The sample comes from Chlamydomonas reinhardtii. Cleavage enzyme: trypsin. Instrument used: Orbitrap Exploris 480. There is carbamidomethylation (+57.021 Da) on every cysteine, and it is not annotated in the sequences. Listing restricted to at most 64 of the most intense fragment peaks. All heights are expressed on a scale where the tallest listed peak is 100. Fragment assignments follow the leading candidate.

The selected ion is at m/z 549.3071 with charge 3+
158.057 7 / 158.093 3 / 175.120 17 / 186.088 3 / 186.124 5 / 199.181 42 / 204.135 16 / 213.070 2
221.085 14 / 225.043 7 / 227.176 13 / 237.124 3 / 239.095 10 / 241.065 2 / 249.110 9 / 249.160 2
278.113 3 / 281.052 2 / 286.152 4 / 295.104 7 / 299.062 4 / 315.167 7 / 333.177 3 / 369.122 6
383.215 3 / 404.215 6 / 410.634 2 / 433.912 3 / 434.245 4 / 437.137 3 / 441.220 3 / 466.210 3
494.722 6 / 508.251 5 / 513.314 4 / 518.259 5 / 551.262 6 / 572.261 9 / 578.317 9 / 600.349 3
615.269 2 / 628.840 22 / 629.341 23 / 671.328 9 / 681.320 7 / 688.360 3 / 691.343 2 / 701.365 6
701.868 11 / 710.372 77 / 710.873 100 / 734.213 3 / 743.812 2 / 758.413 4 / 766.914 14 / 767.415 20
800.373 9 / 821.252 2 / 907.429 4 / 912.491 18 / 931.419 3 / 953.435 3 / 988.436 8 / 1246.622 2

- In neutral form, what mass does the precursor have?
  It comes to 1644.899 Da, via (m/z − 1.00728) × 3.

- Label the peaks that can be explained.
  - 175.120: y1
- 513.314: y4
- 600.349: y5
- 758.413: y7
- 912.491: y9
- 628.840: y12^2+
- 710.372: y13^2+
- 766.914: y14^2+
- 227.176: b2
- 578.317: b5
- 158.093: y1-NH3
- 286.152: y2-NH3
- 701.365: y13-H2O^2+
- 199.181: a2
- 508.251: internal-YTSR
- 629.341: y12^2+ iso1
- 710.873: y13^2+ iso1
- 767.415: y14^2+ iso1

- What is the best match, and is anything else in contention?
  LLYTSRPGSASPIQR
P(correct): 99%

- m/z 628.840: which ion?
  m/z 628.840, ion y12^2+, the last 12 residues (TSRPGSASPIQR), charge 2+.

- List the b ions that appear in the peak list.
  b2 and b5.

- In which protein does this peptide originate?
  Plastid lipid-associated protein/fibrillin conserved domain-containing protein (CHLRE_03g176350v5, A0A2K3DXF5), residues 115 to 129.